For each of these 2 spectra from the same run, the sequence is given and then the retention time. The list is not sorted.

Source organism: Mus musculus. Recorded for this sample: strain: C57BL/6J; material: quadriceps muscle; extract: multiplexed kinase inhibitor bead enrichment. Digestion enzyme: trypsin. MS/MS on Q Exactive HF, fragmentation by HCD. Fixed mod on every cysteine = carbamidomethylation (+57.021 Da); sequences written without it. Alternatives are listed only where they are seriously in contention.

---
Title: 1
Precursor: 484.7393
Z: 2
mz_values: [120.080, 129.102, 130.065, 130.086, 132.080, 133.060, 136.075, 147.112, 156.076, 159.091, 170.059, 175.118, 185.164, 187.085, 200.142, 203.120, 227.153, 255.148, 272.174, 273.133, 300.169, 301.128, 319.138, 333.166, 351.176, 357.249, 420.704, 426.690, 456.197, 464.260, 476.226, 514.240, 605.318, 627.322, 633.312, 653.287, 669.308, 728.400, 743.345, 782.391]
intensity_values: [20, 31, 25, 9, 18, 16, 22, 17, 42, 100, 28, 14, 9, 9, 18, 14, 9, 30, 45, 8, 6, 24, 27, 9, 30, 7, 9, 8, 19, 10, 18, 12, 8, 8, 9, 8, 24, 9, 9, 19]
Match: WLNVHYH (prob. 99%)
Identified fragments:
mz,ion
156.076,y1+ +H
319.138,y2+ +Y
456.197,y3+ +H
669.308,y5+ +NV
782.391,y6+ +L
300.169,b2+ +WL
301.128,y2-H2O+
633.312,b5-NH3+
272.174,a2+
476.226,parent-NH3++
351.176,internal-NVH
464.260,internal-LNVH
514.240,internal-NVHY
136.075,imm Y
159.091,imm W
Eluted at 41.4 min

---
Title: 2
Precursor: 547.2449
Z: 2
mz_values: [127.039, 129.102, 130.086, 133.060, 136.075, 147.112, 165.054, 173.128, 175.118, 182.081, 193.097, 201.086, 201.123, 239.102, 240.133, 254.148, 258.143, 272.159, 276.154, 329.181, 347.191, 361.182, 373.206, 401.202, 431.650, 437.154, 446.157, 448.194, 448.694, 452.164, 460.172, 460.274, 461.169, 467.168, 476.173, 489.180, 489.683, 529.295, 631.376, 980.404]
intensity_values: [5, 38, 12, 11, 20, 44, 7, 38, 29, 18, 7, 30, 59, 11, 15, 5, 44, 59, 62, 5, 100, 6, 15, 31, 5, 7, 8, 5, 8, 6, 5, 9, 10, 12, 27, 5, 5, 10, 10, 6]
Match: LSQSHSNTGY (prob. 99%)
Identified fragments:
mz,ion
182.081,y1+ +Y
239.102,y2+ +G
980.404,y9+
201.123,b2+ +LS
329.181,b3+ +Q
448.194,b9-NH3++
173.128,a2+
136.075,imm Y
Eluted at 12.9 min